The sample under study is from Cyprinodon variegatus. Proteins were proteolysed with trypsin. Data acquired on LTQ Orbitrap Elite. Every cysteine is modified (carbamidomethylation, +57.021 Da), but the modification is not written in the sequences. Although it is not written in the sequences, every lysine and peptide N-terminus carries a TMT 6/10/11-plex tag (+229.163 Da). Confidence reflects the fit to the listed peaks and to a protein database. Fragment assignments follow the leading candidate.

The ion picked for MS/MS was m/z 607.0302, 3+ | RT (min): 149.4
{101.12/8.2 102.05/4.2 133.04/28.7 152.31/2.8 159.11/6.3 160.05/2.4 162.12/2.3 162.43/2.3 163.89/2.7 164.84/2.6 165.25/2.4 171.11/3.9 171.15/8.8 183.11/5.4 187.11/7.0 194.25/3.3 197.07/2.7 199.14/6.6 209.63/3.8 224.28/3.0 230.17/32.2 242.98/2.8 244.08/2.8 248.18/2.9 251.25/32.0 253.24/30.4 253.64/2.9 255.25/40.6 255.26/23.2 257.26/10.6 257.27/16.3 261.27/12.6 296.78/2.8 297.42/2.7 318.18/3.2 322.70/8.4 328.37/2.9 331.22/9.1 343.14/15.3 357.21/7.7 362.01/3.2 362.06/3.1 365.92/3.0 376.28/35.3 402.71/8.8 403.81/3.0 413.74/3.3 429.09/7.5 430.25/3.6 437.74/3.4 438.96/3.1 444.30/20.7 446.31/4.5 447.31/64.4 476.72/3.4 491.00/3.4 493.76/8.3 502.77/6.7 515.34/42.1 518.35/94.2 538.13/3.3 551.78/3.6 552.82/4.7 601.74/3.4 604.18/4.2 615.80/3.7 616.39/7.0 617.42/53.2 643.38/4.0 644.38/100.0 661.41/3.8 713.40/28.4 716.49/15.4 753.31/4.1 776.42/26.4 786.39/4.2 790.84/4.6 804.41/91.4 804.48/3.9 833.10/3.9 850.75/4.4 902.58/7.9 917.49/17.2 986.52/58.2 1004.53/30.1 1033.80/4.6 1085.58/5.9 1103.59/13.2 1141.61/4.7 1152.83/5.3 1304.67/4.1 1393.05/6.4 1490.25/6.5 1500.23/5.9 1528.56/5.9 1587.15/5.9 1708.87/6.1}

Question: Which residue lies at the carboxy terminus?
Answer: Lysine, symbol K.

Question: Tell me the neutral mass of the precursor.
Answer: In daltons, 1818.069, from (m/z − 1.00728) × 3.

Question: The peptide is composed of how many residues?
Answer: Number of residues: 13.

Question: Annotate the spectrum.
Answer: 644.38 b4; 518.35 y3; 804.41 b5; 447.31 y2; 986.52 b7-H2O; 617.42 y4; 515.34 b3; 376.28 y1; 230.17 intact tag; 1004.53 b7; 133.04 imm(C(cam)); 776.42 a5; 444.30 b2; 917.49 b6; 716.49 y5; 1103.59 b8; 331.22 b1; 171.15 int(VV-CO); 187.11 int(SV); 616.39 a4; 199.14 int(VV); 159.11 int(SV-CO); 1085.58 b8-H2O; 102.05 imm(E); 171.11 int(VA)

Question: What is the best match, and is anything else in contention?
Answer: TLAECISVVVAAK
Reliability: 0.99

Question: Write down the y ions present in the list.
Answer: y1, y2, y3, y4 and y5.